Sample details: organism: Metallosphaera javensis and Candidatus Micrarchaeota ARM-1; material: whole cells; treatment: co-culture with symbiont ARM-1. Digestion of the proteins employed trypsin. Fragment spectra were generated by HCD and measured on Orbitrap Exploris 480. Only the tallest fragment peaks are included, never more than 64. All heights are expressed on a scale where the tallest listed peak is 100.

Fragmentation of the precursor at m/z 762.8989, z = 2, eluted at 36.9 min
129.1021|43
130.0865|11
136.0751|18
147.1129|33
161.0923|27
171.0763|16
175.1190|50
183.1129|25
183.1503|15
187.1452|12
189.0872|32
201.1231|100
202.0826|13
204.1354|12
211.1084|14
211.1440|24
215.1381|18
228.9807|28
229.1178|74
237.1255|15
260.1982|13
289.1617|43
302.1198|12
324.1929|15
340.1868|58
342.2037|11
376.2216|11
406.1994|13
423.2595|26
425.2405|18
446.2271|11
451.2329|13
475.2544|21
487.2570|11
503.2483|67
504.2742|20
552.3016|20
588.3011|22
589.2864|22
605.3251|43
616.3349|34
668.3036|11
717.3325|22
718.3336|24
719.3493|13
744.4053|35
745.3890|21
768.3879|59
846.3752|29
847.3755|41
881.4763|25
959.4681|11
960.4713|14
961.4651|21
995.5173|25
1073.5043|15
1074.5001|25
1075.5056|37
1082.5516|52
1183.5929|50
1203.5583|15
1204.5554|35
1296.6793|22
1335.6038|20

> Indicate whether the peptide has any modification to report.
Modifications to report: none.

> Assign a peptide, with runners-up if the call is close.
* EVLTSNLYTQQTK | confident, 99%

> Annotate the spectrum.
a2 = 201.1231, b2 = 229.1178, y6 = 768.3879, y9 = 1082.5516, y10 = 1183.5929, y1-H2O = 129.1021, y5 = 605.3251, y1 = 147.1129, y8 = 995.5173, y7 = 881.4763, y5-NH3 = 588.3011, y11 = 1296.6793, y4 = 504.2742, imm. Y = 136.0751, b4-H2O = 425.2405, b3-H2O = 324.1929, b2-H2O = 211.1084, y4-NH3 = 487.2570, b3 = 342.2037, y1-NH3 = 130.0865, y3 = 376.2216

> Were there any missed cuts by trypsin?
Missed sites: 0.

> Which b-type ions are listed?
b2 and b3.

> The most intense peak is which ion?
The ion observed at m/z 201.1231 is a2. It represents the first 2 residues (EV), charge 1+, minus CO.

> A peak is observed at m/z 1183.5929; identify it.
The peak at m/z 1183.5929 is the ion y10, which here means the last 10 residues (TSNLYTQQTK), charge 1+.